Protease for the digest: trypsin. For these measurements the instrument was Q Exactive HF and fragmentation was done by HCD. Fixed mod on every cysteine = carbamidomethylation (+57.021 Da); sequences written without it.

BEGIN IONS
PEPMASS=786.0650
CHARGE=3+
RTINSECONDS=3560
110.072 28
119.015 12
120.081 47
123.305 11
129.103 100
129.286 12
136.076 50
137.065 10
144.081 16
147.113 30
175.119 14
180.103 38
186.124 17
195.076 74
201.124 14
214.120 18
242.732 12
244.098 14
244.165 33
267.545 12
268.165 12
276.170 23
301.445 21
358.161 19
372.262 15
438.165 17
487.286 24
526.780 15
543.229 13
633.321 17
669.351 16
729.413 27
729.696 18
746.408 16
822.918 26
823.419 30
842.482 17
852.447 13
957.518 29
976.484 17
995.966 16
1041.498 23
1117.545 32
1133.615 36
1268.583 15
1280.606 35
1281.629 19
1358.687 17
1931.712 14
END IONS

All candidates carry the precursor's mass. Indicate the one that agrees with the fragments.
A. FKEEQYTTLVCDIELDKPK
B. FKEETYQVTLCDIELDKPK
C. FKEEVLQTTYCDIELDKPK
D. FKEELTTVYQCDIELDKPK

C.

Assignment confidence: 0.99
Fragment assignments:
147.113,y1+
244.165,y2+
372.262,y3+
487.286,y4+
729.413,y6+
842.482,y7+
957.518,y8+
1117.545,y9+
1280.606,y10+
976.484,y16++
276.170,b2+
633.321,b5+
746.408,b6+
129.103,y1-H2O+
358.161,internal-EEV
120.081,imm(F)
136.076,imm(Y)